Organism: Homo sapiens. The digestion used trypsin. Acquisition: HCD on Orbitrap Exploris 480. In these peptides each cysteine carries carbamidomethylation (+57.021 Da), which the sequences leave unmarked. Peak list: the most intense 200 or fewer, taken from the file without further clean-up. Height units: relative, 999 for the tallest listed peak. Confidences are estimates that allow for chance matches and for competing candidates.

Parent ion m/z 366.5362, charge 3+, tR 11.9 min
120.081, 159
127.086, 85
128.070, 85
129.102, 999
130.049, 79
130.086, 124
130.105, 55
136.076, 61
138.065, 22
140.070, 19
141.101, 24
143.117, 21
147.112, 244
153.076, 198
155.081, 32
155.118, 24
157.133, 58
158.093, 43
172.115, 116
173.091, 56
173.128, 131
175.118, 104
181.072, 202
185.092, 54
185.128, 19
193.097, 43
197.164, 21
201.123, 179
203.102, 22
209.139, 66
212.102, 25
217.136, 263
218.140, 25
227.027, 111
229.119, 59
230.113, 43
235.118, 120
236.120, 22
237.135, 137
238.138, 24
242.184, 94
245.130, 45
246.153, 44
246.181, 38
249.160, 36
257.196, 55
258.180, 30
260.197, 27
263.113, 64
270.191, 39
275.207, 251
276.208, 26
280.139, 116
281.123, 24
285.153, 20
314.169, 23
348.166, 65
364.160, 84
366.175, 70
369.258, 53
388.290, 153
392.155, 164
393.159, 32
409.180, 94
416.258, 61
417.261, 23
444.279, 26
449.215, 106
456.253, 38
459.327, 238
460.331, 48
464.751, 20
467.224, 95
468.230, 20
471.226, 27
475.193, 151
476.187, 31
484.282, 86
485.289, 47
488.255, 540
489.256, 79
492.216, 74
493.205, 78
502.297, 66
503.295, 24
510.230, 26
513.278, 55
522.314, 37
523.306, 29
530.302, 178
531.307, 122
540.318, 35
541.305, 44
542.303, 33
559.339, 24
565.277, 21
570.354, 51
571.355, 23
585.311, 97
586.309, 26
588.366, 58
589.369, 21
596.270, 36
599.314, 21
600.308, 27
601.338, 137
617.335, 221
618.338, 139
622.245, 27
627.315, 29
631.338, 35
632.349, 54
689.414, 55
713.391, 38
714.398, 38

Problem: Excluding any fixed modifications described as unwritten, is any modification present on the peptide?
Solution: Yes. To report: carbamylation on the N-terminus.

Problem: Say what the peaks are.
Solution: y1-18 (129.10), y1-17 (130.09), y1-18 iso1 (130.11), y1 (147.11), a1 (153.08), b1 (181.07), y2-18 (257.20), y2-17 (258.18), y2 (275.21), y2 iso1 (276.21), b2 (280.14), EAL internal (314.17), y3 (388.29), b3 (409.18), y4 (459.33), y4 iso1 (460.33), b4-18 (492.22), b4 (510.23), y5-18 (570.35), y5-18 iso1 (571.36), y5 (588.37), y5 iso1 (589.37), y6 (689.41)

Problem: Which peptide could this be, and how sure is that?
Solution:
1) [+43.0058]-HVETEALKK: 0.90